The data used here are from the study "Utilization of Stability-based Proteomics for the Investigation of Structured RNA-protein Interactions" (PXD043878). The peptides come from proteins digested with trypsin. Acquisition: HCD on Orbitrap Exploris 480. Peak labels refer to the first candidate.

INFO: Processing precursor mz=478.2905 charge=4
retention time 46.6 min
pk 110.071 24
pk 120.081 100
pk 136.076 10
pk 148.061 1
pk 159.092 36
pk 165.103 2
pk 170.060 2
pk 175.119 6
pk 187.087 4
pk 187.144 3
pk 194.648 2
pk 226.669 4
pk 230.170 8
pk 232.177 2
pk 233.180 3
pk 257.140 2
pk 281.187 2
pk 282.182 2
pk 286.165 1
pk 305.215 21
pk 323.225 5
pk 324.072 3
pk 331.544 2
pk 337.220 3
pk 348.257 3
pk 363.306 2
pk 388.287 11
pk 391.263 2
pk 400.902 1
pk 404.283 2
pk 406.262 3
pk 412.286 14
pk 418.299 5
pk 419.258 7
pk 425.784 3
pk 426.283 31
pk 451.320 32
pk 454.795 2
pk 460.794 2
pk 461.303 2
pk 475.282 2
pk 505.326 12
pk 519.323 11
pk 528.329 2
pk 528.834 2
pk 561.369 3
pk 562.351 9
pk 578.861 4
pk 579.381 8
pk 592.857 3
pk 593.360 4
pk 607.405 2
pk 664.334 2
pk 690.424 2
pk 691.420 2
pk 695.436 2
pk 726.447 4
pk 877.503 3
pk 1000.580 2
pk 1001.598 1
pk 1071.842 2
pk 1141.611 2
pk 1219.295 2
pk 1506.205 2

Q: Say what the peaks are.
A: 451.320 = y(1) +K[TMTpro], 579.381 = y(2) +Q, 726.447 = y(3) +F, 419.258 = b(1) +[TMTpro]-N, 426.283 = b(2)++ +K[TMTpro], 519.323 = b(3)++ +W, 592.857 = b(4)++ +F, 561.369 = y(2)-H2O, 562.351 = y(2)-NH3, 391.263 = a(1), 120.081 = imm F, 159.092 = imm W, 305.215 = whole tag, 593.360 = b(4)++ M+1

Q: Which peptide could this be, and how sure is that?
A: [TMTpro]-NK[TMTpro]WFFQK[TMTpro]
Confidence in the match: 99%